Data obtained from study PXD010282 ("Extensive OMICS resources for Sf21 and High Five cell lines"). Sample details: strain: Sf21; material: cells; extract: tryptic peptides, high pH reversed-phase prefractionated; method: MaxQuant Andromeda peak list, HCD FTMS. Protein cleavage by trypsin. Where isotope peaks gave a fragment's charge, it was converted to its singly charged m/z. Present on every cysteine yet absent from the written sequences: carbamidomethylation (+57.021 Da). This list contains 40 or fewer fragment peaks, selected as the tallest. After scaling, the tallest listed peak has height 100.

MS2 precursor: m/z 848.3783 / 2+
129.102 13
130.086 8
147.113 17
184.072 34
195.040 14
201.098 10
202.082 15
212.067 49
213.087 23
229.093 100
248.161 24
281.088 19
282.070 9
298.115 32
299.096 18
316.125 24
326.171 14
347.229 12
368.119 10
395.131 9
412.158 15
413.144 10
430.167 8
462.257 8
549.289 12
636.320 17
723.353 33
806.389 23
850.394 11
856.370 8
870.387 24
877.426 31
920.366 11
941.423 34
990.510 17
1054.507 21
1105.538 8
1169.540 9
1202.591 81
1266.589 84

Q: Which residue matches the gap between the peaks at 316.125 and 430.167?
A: The step is 114.042; asparagine (N) has residue mass 114.043 and matches it.

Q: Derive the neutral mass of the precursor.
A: Take the m/z, subtract 1.00728, multiply what remains by 2, and you get 1694.742 Da.

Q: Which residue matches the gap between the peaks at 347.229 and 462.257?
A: The observed gap, 115.028, agrees with the residue mass of aspartate (D), 115.027.

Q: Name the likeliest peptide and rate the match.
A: {"NNSNPDLAM(ox)SSSDVTK": "99%"}

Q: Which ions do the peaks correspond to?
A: 147.113 y1; 248.161 y2; 347.229 y3; 462.257 y4; 549.289 y5; 636.320 y6; 723.353 y7; 870.387 y8; 941.423 y9; 1054.507 y10; 1169.540 y11; 1266.589 y12; 229.093 b2; 316.125 b3; 430.167 b4; 129.102 y1-H2O; 130.086 y1-NH3; 806.389 y8-CH4SO; 877.426 y9-CH4SO; 990.510 y10-CH4SO; 1105.538 y11-CH4SO; 1202.591 y12-CH4SO; 212.067 b2-NH3; 298.115 b3-H2O; 299.096 b3-NH3; 412.158 b4-H2O; 413.144 b4-NH3; 201.098 a2; 184.072 NS-H2O internal; 202.082 NS internal; 213.087 PD internal; 326.171 PDL internal

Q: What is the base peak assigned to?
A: The peak at m/z 229.093 belongs to b2, i.e. the first 2 residues (NN), charge 1+.

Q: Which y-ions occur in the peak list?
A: y1, y2, y3, y4, y5, y6, y7, y8, y9, y10, y11 and y12.